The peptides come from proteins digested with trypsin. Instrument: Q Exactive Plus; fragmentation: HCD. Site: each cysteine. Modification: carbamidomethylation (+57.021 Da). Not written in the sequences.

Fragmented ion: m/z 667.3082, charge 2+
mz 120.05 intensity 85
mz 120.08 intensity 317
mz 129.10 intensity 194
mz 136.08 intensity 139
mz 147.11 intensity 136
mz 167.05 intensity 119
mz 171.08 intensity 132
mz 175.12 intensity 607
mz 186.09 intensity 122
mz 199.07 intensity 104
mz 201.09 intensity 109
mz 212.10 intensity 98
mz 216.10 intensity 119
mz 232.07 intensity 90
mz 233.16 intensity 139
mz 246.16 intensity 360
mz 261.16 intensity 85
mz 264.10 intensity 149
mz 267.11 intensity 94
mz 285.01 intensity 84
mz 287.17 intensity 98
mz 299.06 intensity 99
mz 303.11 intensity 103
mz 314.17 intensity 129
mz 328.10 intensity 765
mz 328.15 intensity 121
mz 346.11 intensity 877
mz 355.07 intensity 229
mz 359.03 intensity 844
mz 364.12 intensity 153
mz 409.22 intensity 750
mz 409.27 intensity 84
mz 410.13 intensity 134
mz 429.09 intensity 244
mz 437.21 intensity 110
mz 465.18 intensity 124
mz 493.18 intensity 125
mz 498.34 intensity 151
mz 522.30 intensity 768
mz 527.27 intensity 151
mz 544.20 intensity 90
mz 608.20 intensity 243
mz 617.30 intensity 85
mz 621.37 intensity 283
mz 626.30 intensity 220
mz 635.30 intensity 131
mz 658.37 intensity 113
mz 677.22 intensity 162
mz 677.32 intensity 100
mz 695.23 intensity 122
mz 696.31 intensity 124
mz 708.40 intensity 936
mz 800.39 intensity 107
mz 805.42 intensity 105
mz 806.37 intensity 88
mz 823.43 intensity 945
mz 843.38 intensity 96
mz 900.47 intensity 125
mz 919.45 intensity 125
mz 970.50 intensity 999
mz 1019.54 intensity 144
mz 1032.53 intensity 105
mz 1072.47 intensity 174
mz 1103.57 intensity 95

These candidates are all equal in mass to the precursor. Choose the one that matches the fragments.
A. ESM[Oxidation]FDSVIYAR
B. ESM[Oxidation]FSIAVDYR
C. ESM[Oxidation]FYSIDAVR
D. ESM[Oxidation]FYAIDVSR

The answer is A, ESM[Oxidation]FDSVIYAR. Matched b and y fragment ions: 9 for A, 4 for B, 5 for C and 5 for D.

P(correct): 99%
Assignments: 120.08 imm(F); 136.08 imm(Y); 175.12 y1; 199.07 b2-H2O; 246.16 y2; 346.11 b3-H2O; 364.12 b3; 409.22 y3; 410.13 M[Oxidation]FD internal; 493.18 b4-H2O; 522.30 y4; 608.20 b5-H2O; 621.37 y5; 695.23 b6-H2O; 708.40 y6; 805.42 y7-H2O; 823.43 y7; 970.50 y8
Looks chimeric with: ACALLELCQEK (2+), giving 147.11 y1; 232.07 b2; 303.11 b3; 677.32 y5; 806.37 y6; 1103.57 y9